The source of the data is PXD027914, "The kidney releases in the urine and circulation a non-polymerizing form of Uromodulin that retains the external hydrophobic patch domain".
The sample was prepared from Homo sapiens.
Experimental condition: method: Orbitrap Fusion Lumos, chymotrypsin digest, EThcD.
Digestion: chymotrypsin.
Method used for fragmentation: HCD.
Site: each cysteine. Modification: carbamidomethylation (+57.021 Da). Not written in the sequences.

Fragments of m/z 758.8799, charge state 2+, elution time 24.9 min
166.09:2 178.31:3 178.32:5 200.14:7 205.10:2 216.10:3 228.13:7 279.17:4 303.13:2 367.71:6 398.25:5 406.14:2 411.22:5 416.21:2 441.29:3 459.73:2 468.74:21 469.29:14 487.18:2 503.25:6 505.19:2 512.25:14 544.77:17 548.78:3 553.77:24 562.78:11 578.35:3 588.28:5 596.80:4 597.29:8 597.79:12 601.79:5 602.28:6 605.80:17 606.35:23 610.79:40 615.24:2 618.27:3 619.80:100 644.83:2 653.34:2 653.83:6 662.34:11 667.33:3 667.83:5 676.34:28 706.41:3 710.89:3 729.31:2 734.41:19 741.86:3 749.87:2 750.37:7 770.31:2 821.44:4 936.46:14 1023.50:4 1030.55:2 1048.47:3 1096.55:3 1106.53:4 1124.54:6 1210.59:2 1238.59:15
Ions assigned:
- 166.09: y1 +F
- 279.17: y2 +I
- 1048.47: y9
- 398.25: b3 +RQL
- 469.29: b4 +A
- 606.35: b5 +H
- 734.41: b6 +Q
- 367.71: b6^2
- 821.44: b7 +S
- 411.22: b7^2
- 936.46: b8 +N[Deamidated]
- 468.74: b8^2
- 1023.50: b9 +S
- 512.25: b9^2
- 1124.54: b10 +T
- 562.78: b10^2
- 1238.59: b11 +N
- 619.80: b11^2
- 676.34: b12^2 +I
- 459.73: b8-H2O^2
- 503.25: b9-H2O^2
- 1106.53: b10-H2O
- 553.77: b10-H2O^2
- 610.79: b11-H2O^2
- 667.33: b12-H2O^2
- 667.83: b12-NH3^2
- 441.29: a4
- 578.35: a5
- 706.41: a6
- 1096.55: a10
- 1210.59: a11
- 749.87: prec-H2O^2
- 750.37: prec-NH3^2
- 200.14: int(NI-CO)
- 216.10: int(QS)
- 228.13: int(NI)
- 303.13: int(STN)
- 416.21: int(STNI)
Best candidate: RQLAHQSN[Deamidated]STNIF
Reliability: confident
Mods: deamidation on N8 | Chemical formula: C64H101N21O22 | Monoisotopic mass: 1515.7430 Da | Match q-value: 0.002 | Precursor neutral mass: 1515.745 Da